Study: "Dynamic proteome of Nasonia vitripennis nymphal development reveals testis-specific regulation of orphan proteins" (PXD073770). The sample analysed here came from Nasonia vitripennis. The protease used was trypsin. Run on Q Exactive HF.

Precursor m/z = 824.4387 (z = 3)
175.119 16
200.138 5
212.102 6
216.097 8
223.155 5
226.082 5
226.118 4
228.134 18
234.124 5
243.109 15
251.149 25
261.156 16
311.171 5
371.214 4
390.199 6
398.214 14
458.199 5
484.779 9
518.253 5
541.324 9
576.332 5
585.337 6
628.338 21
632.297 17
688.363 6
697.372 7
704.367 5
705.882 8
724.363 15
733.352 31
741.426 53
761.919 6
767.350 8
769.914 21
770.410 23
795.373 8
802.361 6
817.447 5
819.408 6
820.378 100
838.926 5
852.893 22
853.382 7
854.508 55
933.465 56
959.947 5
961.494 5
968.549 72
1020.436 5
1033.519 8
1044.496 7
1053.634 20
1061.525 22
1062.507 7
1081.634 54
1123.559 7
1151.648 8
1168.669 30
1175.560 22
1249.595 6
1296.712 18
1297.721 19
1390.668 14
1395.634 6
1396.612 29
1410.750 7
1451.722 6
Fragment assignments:
| m/z | ion |
|---|---|
| 820.378 | y7 |
| 968.549 | b8 |
| 933.465 | y8 |
| 854.508 | b7 |
| 1081.634 | b9 |
| 741.426 | b6 |
| 733.352 | y6 |
| 1168.669 | b10 |
| 770.410 | b13(2+)+i |
| 1175.560 | y10 |
| 1061.525 | y9 |
| 769.914 | b13(2+) |
| 628.338 | b5 |
| 1053.634 | a9 |
| 1297.721 | b11+i |
| 1296.712 | b11 |
| 228.134 | int LN |
| 632.297 | y5 |
| 261.156 | y2 |
| 243.109 | int QN |
| 1390.668 | y12 |
| 484.779 | b8(2+) |
| 541.324 | b9(2+) |
| 1151.648 | b10-NH3 |
| 705.882 | b12(2+) |
| 216.097 | int SQ |
| 1044.496 | y9-NH3 |
| 697.372 | b12-NH3(2+) |
| 1410.750 | b12 |
| 802.361 | y7-H2O |
| 390.199 | y3 |
| 817.447 | b14-H2O(2+) |
| 518.253 | y4 |
| 200.138 | int LN-CO |
| 458.199 | int SQNQ |
| 576.332 | b10-NH3(2+) |
| 371.214 | b6(2+) |
Best match: RLQTELLNLSQNQISTNQENK, probability 0.90
Mods: none | Theoretical neutral mass: 2470.2776 Da | Error: +6.7 ppm | Bond coverage: 15 of 20 | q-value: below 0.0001 | From protein: Calcyclin-binding protein (103317197, A0A7M7HEU3) | Residues: 37-57 | Taxon: Nasonia vitripennis | Neutral mass: 2470.294 Da | Residues whose order the peaks leave open: R1-E5, N20-K21